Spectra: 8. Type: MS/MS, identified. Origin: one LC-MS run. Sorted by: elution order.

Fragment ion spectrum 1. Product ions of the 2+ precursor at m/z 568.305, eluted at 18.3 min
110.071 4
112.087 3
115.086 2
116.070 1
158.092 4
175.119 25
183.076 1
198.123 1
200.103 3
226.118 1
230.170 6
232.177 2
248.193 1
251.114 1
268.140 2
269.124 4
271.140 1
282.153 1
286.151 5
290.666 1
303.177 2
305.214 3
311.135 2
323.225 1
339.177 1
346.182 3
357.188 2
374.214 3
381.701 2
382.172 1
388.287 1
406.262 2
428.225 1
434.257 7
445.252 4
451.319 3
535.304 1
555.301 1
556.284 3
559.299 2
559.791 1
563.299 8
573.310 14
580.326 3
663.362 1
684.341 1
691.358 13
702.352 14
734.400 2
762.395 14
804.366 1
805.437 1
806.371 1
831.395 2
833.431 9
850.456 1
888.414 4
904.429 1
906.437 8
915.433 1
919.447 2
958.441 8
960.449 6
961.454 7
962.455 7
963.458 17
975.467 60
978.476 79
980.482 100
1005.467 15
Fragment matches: y1 = 175.119 | y2 = 303.177 | y3 = 374.214 | y4 = 445.252 | y5 = 573.310 | y6 = 702.352 | b1 = 434.257 | b2 = 563.299 | b3 = 691.358 | b4 = 762.395 | b5 = 833.431 | y1-NH3 = 158.092 | y2-NH3 = 286.151 | y3-NH3 = 357.188 | y4-NH3 = 428.225 | y5-NH3 = 556.284 | y6-H2O = 684.341 | a1 = 406.262 | a2 = 535.304 | a3 = 663.362 | a4 = 734.400 | a5 = 805.437 | p-H2O++ = 559.299 | p-NH3++ = 559.791 | internal-QAA = 271.140 | immonium R-NH3 = 112.087 | intact tag = 305.214
Possible identities:
  (+304.21)-EEQAAQR - firm

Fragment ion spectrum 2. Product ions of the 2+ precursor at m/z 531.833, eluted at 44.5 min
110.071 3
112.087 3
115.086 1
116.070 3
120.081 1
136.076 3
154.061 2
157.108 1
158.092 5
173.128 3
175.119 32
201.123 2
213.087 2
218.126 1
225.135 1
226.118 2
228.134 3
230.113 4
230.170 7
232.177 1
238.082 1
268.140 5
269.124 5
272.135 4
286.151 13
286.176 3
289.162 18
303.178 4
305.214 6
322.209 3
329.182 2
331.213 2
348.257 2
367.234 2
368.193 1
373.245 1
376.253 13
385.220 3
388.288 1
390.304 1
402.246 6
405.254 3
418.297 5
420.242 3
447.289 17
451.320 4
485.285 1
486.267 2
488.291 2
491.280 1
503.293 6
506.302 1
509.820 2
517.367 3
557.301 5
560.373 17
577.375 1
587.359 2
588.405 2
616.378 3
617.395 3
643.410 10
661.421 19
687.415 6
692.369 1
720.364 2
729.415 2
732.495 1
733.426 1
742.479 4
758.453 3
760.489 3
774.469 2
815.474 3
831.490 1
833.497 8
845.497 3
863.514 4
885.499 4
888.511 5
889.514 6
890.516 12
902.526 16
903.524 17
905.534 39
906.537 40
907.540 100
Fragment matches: y1 = 175.119 | y2 = 303.178 | y3 = 402.246 | y4 = 503.293 | y5 = 616.378 | y6 = 687.415 | b1 = 376.253 | b2 = 447.289 | b3 = 560.373 | b4 = 661.421 | b5 = 760.489 | y1-H2O = 157.108 | y1-NH3 = 158.092 | y2-NH3 = 286.151 | y3-NH3 = 385.220 | y4-H2O = 485.285 | y4-NH3 = 486.267 | b4-H2O = 643.410 | b5-H2O = 742.479 | a1 = 348.257 | a5 = 732.495 | internal-AIT = 286.176 | internal-TVQ = 329.182 | immonium R-NH3 = 112.087 | intact tag = 305.214
Possible identities:
  (+304.21)-AAITVQR - firm

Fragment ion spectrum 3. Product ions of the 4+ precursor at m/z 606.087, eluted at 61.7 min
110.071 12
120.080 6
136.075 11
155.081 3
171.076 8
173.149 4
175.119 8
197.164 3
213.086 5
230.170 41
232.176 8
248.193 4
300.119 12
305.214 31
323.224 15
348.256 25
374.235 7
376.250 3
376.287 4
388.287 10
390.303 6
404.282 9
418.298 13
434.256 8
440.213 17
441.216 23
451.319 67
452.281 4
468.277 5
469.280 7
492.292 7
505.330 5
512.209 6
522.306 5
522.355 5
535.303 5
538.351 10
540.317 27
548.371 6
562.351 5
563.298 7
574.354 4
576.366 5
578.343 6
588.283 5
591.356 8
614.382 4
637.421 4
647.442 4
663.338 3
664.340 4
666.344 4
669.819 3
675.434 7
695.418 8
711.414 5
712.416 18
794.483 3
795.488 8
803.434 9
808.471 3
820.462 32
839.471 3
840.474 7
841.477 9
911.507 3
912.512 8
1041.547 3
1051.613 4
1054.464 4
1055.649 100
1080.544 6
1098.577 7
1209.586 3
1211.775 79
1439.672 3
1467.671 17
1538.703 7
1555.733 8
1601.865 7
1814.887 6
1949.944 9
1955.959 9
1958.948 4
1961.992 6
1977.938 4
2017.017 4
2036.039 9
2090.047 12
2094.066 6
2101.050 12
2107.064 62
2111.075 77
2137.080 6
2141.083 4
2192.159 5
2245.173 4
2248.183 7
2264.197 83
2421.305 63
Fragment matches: y1 = 451.319 | y8 = 1601.865 | b1 = 452.281 | b4 = 820.462 | b6 = 1080.544 | b7 = 1209.586 | b8++ = 669.819 | b9 = 1467.671 | b10 = 1538.703 | b2-NH3 = 591.356 | b4-NH3 = 803.434 | a9 = 1439.672 | p = 2421.305 | immonium F = 120.080 | intact tag = 305.214
Possible identities:
  (+304.21)-FRPDMEEEEAK(+304.21)K(+304.21) - good

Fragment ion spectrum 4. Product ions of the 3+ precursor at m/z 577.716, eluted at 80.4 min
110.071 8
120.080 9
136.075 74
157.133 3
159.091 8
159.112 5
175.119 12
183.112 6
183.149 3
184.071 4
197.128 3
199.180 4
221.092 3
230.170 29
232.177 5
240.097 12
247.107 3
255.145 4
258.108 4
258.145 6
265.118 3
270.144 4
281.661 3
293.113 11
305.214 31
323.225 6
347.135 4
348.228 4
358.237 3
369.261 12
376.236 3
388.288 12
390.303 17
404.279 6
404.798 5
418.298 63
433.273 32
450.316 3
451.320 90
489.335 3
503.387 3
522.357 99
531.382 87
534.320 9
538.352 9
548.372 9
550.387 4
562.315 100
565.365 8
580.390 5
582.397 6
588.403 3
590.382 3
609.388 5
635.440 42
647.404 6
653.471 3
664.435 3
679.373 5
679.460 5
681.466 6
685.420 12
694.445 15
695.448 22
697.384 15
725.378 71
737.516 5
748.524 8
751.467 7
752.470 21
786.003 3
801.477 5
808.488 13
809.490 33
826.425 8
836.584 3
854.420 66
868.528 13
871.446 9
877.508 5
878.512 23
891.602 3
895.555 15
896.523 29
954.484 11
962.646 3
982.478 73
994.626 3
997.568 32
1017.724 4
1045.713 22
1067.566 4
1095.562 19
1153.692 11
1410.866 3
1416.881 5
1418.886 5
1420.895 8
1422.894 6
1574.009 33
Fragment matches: y1 = 451.320 | y2 = 538.352 | y3 = 685.420 | y5 = 895.555 | y6 = 994.626 | b1 = 737.516 | b1++ = 369.261 | b2 = 836.584 | immonium F = 120.080 | intact tag = 305.214
Possible identities:
  (+304.21)-K(+304.21)VPIFSK(+304.21) - good
Looks chimeric with: (+304.21)-QEYEQLIAK(+304.21), 3+, precursor 577.34. Ions: y2 = 522.357 | b2 = 562.315 | y3 = 635.440 | b3 = 725.378 | y4 = 748.524 | b4 = 854.420 | b5 = 982.478 | b6 = 1095.562

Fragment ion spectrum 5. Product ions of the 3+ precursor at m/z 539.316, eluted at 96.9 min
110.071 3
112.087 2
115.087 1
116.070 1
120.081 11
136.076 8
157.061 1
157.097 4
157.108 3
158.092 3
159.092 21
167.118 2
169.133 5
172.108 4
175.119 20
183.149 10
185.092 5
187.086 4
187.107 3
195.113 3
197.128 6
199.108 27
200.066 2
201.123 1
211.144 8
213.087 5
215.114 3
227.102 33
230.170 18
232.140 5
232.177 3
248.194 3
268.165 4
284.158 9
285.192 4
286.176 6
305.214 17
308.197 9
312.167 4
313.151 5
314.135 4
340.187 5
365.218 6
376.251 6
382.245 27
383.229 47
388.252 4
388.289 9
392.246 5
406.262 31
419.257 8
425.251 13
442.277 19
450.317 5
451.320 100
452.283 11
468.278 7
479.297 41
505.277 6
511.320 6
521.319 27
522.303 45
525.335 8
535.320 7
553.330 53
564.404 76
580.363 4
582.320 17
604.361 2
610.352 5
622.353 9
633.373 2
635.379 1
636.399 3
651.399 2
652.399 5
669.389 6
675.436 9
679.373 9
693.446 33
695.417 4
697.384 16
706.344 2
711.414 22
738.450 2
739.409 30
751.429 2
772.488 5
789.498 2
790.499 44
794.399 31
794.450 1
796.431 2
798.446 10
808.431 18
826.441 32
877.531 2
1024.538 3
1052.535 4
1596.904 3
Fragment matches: y1 = 451.320 | y2 = 564.404 | y3 = 693.446 | y4 = 790.499 | y5 = 877.531 | b1 = 406.262 | b2 = 553.330 | b3 = 739.409 | b4 = 826.441 | b6 = 1052.535 | y3-H2O = 675.436 | y4-H2O = 772.488 | b2-H2O = 535.320 | b4-H2O = 808.431 | a2 = 525.335 | a3 = 711.414 | a4 = 798.446 | a6 = 1024.538 | internal-SP-CO = 157.097 | internal-SP = 185.092 | internal-PE-CO = 199.108 | internal-PE = 227.102 | internal-SPE = 314.135 | internal-PEL = 340.187 | immonium F = 120.081 | immonium W = 159.092 | intact tag = 305.214
Possible identities:
  (+304.21)-TFWSPELK(+304.21) - firm

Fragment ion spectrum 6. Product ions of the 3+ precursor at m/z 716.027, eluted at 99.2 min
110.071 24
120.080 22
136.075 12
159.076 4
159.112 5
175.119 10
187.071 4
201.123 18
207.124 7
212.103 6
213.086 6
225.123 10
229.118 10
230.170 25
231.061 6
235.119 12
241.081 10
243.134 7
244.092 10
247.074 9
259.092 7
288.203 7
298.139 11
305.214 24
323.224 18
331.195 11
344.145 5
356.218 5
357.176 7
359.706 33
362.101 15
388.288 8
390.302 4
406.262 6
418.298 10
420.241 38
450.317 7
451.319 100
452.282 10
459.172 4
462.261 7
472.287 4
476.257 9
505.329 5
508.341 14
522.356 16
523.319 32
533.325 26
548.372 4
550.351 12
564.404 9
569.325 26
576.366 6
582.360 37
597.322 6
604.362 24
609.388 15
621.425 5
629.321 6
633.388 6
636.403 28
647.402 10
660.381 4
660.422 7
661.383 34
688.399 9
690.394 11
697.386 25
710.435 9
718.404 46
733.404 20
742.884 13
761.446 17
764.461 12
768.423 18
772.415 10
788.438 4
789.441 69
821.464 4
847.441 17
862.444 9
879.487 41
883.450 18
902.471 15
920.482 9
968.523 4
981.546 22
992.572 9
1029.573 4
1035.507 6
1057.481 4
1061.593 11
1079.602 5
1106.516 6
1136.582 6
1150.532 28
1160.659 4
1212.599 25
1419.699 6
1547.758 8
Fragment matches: y1 = 451.319 | y2 = 582.360 | y3 = 697.386 | y4 = 768.423 | y5 = 883.450 | b1 = 420.241 | b2 = 533.325 | b3 = 661.383 | b4 = 718.404 | b5 = 789.441 | b6 = 920.482 | b7 = 1035.507 | b8 = 1150.532 | b5-NH3 = 772.415 | b6-H2O = 902.471 | a2 = 505.329 | a3 = 633.388 | a5 = 761.446 | internal-DDL = 344.145 | internal-MDD = 362.101 | internal-DDLD = 459.172 | intact tag = 305.214
Possible identities:
  (+304.21)-DLQGAMDDLDADMK(+304.21) - firm

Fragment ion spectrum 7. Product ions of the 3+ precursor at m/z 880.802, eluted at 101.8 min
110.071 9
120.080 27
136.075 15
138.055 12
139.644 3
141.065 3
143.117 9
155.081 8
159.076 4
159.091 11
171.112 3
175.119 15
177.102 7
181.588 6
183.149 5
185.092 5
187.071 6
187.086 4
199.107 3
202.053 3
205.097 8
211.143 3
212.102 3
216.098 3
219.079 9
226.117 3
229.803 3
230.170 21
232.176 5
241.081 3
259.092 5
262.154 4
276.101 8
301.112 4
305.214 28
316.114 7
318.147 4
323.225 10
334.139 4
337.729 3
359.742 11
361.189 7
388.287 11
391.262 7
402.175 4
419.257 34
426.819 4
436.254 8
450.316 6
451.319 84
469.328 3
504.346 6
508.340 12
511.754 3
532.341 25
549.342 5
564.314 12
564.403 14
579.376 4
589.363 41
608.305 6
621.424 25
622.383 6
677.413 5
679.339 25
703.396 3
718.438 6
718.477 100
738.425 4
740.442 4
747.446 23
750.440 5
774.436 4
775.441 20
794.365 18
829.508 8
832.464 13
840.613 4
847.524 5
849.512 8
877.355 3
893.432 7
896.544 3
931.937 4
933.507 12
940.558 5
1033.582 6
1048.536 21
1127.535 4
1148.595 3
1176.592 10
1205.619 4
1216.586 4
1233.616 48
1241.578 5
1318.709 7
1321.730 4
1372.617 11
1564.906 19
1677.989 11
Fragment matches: y1 = 451.319 | y2 = 564.403 | y3 = 621.424 | y4 = 718.477 | y4++ = 359.742 | y5 = 847.524 | y7 = 1033.582 | b1 = 419.257 | b2 = 532.341 | b3 = 589.363 | b4 = 775.441 | b5 = 832.464 | b6 = 933.507 | b7 = 1048.536 | b8 = 1176.592 | b9 = 1233.616 | y5-H2O = 829.508 | b9-NH3 = 1216.586 | a1 = 391.262 | a2 = 504.346 | a4 = 747.446 | a8 = 1148.595 | a9 = 1205.619 | internal-GT-H2O = 141.065 | internal-IG-CO = 143.117 | internal-PG = 155.081 | internal-GT = 159.076 | internal-IG = 171.112 | internal-GF-CO = 177.102 | internal-GE = 187.071 | internal-GF = 205.097 | internal-EE-H2O = 241.081 | internal-EE = 259.092 | internal-DQG = 301.112 | internal-GEE = 316.114 | internal-FGE = 334.139 | internal-GWGT = 402.175 | immonium F = 120.080 | immonium W = 159.091 | intact tag = 305.214
Possible identities:
  (+304.21)-NIGWGTDQGIGGFGEEPGIK(+304.21) - firm

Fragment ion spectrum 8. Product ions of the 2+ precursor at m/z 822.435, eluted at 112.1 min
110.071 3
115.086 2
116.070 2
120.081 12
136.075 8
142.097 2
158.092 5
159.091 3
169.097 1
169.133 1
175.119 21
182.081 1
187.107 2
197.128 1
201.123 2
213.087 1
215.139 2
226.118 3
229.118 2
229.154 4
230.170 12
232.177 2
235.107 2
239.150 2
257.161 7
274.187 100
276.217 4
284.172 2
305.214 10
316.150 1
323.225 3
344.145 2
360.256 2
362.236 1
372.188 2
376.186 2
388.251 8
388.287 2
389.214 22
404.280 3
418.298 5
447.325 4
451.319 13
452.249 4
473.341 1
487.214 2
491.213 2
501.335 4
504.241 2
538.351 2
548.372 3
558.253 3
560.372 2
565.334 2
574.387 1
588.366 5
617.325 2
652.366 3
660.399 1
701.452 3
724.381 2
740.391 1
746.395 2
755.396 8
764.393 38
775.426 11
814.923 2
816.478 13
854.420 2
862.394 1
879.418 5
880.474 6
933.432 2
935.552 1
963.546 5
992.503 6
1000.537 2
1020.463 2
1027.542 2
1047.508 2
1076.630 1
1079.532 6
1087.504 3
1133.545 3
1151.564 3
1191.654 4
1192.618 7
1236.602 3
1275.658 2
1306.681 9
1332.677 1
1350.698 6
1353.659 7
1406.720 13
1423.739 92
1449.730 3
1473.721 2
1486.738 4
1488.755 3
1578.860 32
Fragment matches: y1 = 175.119 | y2 = 274.187 | y3 = 389.214 | y4 = 504.241 | y5 = 617.325 | y6 = 764.393 | y7 = 879.418 | y8 = 992.503 | y9 = 1079.532 | y10 = 1192.618 | b1 = 452.249 | b2 = 565.334 | b3 = 652.366 | b5 = 880.474 | b6 = 1027.542 | y1-NH3 = 158.092 | y2-NH3 = 257.161 | y3-NH3 = 372.188 | y4-NH3 = 487.214 | y7-NH3 = 862.394 | b2-CH4SO = 501.335 | b3-CH4SO = 588.366 | b4-CH4SO = 701.452 | b5-CH4SO = 816.478 | b6-CH4SO = 963.546 | b7-CH4SO = 1076.630 | b8-CH4SO = 1191.654 | b9-CH4SO = 1306.681 | internal-SLD = 316.150 | internal-LDD = 344.145 | internal-LDF = 376.186 | internal-DFLD = 491.213 | immonium F = 120.081 | intact tag = 305.214
Possible identities:
  (+304.21)-M(+15.99)LSLDFLDDVR - firm

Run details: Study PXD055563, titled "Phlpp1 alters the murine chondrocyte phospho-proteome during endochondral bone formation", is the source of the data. The sample originates from Mus musculus. Experimental condition: material: chondrocytes; extract: total protein (unenriched); fraction: 04. Proteins were cut into peptides with trypsin. Instrument: Orbitrap Fusion Lumos.